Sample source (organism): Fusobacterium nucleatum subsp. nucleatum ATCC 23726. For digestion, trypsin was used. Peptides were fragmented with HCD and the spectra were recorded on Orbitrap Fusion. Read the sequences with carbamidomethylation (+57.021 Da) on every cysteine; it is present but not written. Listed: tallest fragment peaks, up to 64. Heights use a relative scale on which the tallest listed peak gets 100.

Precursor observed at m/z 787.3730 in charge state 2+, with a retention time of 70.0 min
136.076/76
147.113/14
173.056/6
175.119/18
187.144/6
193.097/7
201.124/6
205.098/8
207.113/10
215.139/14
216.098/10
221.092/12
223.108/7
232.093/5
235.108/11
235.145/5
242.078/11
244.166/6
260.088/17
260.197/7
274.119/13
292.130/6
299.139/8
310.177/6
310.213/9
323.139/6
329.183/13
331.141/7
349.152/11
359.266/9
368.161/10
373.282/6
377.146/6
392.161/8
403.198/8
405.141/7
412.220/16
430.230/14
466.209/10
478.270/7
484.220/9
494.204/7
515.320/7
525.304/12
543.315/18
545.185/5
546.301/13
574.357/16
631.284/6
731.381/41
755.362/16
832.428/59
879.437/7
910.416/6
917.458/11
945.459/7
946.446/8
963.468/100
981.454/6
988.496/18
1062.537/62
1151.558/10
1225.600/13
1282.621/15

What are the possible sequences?
GSFGYVMTGQGNTVR 99%

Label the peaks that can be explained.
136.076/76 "immonium Y"
147.113/14 "unknown"
173.056/6 "unknown"
175.119/18 "y1"
187.144/6 "unknown"
193.097/7 "internal GY-CO"
201.124/6 "internal TV"
205.098/8 "internal FG"
207.113/10 "internal SF-CO"
215.139/14 "unknown"
216.098/10 "internal NT"
221.092/12 "internal GY"
223.108/7 "unknown"
232.093/5 "unknown"
235.108/11 "internal SF"
235.145/5 "unknown"
242.078/11 "unknown"
244.166/6 "unknown"
260.088/17 "unknown"
260.197/7 "unknown"
274.119/13 "b3-H2O"
292.130/6 "b3"
299.139/8 "unknown"
310.177/6 "unknown"
310.213/9 "unknown"
323.139/6 "unknown"
329.183/13 "unknown"
331.141/7 "b4-H2O"
349.152/11 "b4"
359.266/9 "unknown"
368.161/10 "internal FGY"
373.282/6 "unknown"
377.146/6 "unknown"
392.161/8 "unknown"
403.198/8 "unknown"
405.141/7 "unknown"
412.220/16 "unknown"
430.230/14 "unknown"
466.209/10 "unknown"
478.270/7 "unknown"
484.220/9 "unknown"
494.204/7 "b5-H2O"
515.320/7 "unknown"
525.304/12 "unknown"
543.315/18 "unknown"
545.185/5 "unknown"
546.301/13 "y5"
574.357/16 "unknown"
631.284/6 "unknown"
731.381/41 "y7"
755.362/16 "unknown"
832.428/59 "y8"
879.437/7 "unknown"
910.416/6 "unknown"
917.458/11 "unknown"
945.459/7 "y9-H2O"
946.446/8 "y9-NH3"
963.468/100 "y9"
981.454/6 "unknown"
988.496/18 "unknown"
1062.537/62 "y10"
1151.558/10 "unknown"
1225.600/13 "y11"
1282.621/15 "y12"

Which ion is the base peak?
The peak at m/z 963.468 is the ion y9, which here means the last 9 residues (MTGQGNTVR), charge 1+.

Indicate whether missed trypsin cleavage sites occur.
Zero missed sites.